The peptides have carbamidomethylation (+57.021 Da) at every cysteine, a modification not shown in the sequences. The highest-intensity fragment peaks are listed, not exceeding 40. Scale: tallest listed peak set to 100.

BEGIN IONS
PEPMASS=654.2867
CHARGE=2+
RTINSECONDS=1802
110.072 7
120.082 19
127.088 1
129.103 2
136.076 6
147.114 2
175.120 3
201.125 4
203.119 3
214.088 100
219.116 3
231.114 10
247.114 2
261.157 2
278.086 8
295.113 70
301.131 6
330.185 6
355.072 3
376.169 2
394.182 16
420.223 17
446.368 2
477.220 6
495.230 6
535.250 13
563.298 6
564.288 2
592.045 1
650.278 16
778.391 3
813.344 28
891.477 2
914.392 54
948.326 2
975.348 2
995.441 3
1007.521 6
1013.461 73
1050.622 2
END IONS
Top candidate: FM[+15.9949]VTYDDGSTR (99%)
Molecular formula: C55H82N14O21S | Precursor error: +6.8 ppm | Bonds covered: 7 of 10 | Protein: Protein FAM3B (FAM3B, P58499)
Annotated peaks: [(120.082, "F immonium"), (136.076, "Y immonium"), (175.120, "y1"), (201.125, "internal VT"), (219.116, "internal M[+15.9949]V-28"), (231.114, "b2-64"), (247.114, "internal M[+15.9949]V"), (295.113, "b2"), (330.185, "b3-64"), (376.169, "b3-18"), (394.182, "b3"), (420.223, "y4"), (477.220, "b4-18"), (495.230, "b4"), (535.250, "y5"), (650.278, "y6"), (813.344, "y7"), (914.392, "y8"), (1013.461, "y9")]

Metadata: Origin (species): Homo sapiens. The data were collected using HCD fragmentation.